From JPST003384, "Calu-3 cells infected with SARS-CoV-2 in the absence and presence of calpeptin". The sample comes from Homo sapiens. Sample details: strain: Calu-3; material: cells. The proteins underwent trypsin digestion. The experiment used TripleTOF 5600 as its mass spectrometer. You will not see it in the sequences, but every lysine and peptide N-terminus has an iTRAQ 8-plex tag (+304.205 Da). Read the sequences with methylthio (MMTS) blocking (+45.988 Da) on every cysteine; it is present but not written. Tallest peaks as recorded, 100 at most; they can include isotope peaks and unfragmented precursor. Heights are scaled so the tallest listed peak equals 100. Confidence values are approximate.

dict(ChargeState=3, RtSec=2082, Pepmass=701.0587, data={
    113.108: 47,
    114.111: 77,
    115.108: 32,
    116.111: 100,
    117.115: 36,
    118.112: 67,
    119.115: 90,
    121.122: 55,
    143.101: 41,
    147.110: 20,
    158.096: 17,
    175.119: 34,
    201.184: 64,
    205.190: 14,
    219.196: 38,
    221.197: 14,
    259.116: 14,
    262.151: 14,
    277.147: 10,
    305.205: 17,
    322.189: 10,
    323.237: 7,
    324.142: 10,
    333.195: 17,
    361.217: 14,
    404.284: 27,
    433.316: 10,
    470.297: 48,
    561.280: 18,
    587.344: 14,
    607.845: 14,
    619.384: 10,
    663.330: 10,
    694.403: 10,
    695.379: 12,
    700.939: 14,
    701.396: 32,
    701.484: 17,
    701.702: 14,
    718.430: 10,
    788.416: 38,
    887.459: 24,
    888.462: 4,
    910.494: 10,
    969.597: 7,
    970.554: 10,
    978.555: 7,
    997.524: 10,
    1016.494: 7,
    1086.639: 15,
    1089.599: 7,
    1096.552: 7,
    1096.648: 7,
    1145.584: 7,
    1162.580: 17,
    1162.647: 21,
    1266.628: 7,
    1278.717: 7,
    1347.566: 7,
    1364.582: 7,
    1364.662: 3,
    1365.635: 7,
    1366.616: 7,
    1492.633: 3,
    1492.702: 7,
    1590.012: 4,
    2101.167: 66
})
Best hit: KSDFQVNLNNASR, 0.99
Calculated monoisotopic mass: 2100.1537 Da
Precursor mass error: +0.3 ppm
Matched intensity: 59%
Protein's organism: Homo sapiens
Fragment matches: [(116.111, "tag reporter"), (119.115, "tag reporter"), (114.111, "tag reporter"), (118.112, "tag reporter"), (2101.167, "parent"), (121.122, "tag reporter"), (470.297, "b3^2+"), (113.108, "tag reporter"), (788.416, "y7"), (117.115, "tag reporter"), (175.119, "y1"), (115.108, "tag reporter"), (887.459, "y8"), (561.280, "y5"), (1162.580, "y10"), (158.096, "y1-17"), (1086.639, "b4"), (262.151, "y2"), (607.845, "b5^2+"), (695.379, "parent-17^3+"), (997.524, "y9-18"), (1145.584, "y10-17"), (888.462, "y8 13C"), (1364.662, "y12")]